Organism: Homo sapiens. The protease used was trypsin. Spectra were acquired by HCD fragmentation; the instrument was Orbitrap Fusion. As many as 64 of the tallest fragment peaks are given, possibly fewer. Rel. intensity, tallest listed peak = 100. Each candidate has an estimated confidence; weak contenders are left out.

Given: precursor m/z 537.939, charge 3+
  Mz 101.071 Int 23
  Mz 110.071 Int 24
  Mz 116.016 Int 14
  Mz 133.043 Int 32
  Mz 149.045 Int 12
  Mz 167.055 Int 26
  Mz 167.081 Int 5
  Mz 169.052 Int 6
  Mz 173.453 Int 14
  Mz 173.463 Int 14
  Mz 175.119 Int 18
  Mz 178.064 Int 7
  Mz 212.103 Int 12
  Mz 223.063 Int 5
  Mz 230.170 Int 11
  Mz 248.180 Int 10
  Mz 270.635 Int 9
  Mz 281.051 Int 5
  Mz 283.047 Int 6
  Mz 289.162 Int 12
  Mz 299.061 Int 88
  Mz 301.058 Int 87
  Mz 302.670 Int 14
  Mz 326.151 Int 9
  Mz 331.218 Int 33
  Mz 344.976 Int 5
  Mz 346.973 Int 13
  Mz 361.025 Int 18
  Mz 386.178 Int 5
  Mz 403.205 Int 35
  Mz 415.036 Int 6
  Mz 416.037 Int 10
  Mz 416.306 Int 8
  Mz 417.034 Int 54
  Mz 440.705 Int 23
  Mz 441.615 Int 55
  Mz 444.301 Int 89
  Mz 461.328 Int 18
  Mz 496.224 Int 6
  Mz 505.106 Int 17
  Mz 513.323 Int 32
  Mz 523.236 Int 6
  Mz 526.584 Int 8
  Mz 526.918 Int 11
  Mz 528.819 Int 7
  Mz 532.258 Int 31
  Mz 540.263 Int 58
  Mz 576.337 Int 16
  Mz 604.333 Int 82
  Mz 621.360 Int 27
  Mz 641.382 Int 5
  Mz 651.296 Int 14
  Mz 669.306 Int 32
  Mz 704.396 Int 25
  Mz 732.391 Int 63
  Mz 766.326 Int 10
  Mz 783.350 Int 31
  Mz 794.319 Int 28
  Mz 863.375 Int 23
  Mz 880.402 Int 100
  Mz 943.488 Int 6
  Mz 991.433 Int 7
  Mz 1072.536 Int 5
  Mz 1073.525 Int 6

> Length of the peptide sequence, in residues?
The peptide has 11 residues.

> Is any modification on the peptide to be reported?
Yes, the peptide is modified: a TMT 6/10/11-plex tag on the N-terminus and carbamidomethylation on C3.

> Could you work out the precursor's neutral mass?
Result 1610.795 Da; calc: (m/z − 1.00728) × 3.

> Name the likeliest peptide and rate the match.
[TMT6plex]-TLC[Carbamidomethyl]QPNEHNNR
Certainty: strong

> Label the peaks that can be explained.
y1: 175.119
y2: 289.162
y3: 403.205
y4: 540.263
y4++: 270.635
y5: 669.306
y6: 783.350
y7: 880.402
y7++: 440.705
b1: 331.218
b2: 444.301
b3: 604.333
b4: 732.391
b6: 943.488
b7: 1072.536
y3-NH3: 386.178
y4-NH3: 523.236
y5-H2O: 651.296
y5-H2O++: 326.151
y6-NH3: 766.326
y7-NH3: 863.375
y8-NH3: 991.433
y8-NH3++: 496.224
a2: 416.306
a3: 576.337
a4: 704.396
parent-NH3+++: 532.258
int PN: 212.103
immonium Q: 101.071
immonium H: 110.071
immonium C(cam): 133.043
cleaved tag: 230.170

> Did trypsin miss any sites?
Zero missed sites.